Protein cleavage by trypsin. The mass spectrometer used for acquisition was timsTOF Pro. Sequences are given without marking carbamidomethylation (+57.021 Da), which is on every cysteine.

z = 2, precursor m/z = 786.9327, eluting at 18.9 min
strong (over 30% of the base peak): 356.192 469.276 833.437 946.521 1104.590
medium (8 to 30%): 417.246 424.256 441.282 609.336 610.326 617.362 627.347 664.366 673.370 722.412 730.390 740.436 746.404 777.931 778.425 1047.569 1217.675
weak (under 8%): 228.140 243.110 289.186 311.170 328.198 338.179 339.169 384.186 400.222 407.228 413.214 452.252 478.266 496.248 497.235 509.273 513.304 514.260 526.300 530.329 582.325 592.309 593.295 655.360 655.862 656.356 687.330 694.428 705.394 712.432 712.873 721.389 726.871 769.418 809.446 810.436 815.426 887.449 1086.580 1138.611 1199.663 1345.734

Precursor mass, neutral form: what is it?
Neutral mass: 1571.851 Da; formula: (m/z − 1.00728) × 2.

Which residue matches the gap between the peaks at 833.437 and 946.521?
A gap of 113.084 fits leucine or isoleucine (L/I), residue mass 113.084.

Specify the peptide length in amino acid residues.
Peptide length = 15 residues.

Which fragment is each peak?
mz,ion
289.186,y3
417.246,y4
530.329,y5
617.362,y6
746.404,y7
833.437,y8
946.521,y9
1047.569,y10
1104.590,y11
1217.675,y12
609.336,y12++
1345.734,y13
673.370,y13++
730.390,y14++
356.192,b3
469.276,b4
526.300,b5
627.347,b6
740.436,b7
400.222,y4-NH3
513.304,y5-NH3
815.426,y8-H2O
1086.580,y11-H2O
1199.663,y12-H2O
664.366,y13-H2O++
721.389,y14-H2O++
338.179,b3-H2O
339.169,b3-NH3
452.252,b4-NH3
509.273,b5-NH3
610.326,b6-NH3
809.446,b8-H2O
810.436,b8-NH3
1138.611,b11-H2O
328.198,a3
441.282,a4
712.432,a7
777.931,parent-H2O++
778.425,parent-NH3++
243.110,internal NQ
413.214,internal NQIG

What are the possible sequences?
INQIGTISESIQAAK (99%)

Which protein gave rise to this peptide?
phosphopyruvate hydratase (DAPK24_038570, A0AAV5R7L3, Pichia kluyveri), residues 347 to 361.

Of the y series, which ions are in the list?
y3, y4, y5, y6, y7, y8, y9, y10, y11, y12, y13 and y14.